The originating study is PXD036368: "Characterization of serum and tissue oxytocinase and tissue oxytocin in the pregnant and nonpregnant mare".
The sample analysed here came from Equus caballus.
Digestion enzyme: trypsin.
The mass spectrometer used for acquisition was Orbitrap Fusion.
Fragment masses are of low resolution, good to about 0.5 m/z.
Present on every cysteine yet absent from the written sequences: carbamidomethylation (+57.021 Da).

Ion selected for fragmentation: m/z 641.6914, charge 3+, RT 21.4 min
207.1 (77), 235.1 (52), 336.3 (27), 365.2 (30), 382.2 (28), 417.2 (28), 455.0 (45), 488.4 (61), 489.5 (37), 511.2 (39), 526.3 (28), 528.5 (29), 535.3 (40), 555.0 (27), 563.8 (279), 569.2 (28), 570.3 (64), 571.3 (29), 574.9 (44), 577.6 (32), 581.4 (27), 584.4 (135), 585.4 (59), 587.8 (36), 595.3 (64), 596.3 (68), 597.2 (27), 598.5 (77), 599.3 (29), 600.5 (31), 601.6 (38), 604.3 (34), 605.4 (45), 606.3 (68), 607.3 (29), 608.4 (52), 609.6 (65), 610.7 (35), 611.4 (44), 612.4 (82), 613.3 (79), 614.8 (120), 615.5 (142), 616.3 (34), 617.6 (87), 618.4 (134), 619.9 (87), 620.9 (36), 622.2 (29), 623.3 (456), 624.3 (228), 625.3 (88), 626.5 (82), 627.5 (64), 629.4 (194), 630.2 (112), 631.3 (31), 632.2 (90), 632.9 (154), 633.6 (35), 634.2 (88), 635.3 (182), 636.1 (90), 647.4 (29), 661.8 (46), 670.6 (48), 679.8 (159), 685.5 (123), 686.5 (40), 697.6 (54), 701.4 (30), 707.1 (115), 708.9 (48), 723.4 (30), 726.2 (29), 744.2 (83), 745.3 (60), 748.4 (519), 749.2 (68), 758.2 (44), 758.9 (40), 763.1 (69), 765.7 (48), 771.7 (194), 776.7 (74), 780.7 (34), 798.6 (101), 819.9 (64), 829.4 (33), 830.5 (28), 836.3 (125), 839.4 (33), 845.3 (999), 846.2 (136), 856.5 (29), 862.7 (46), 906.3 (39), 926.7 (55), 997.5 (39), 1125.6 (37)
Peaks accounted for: 584.4 (y5), 685.5 (y6 +T), 798.6 (y7 +L), 707.1 (y12²⁺), 771.7 (y13²⁺ +E), 845.3 (y14²⁺ +F), 618.4 (y15³⁺ +Y), 235.1 (b2 +AY), 382.2 (b3 +F), 511.2 (b4 +E), 997.5 (b8), 1125.6 (b9 +Q), 619.9 (b10²⁺ +L), 207.1 (a2), 585.4 (y5 M+1), 686.5 (y6 M+1)
Likeliest peptide: AYFEKTQEQLTPLVKK (99%)
PTMs: none
Formula: C89H143N21O26
Intensity explained: 27%
Bond coverage: 8 of 15
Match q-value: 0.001
From protein: Apolipoprotein A-II (APOA2, P83704)
Species: Equus caballus
Residues whose order the peaks leave open: K5-E8, P12-K16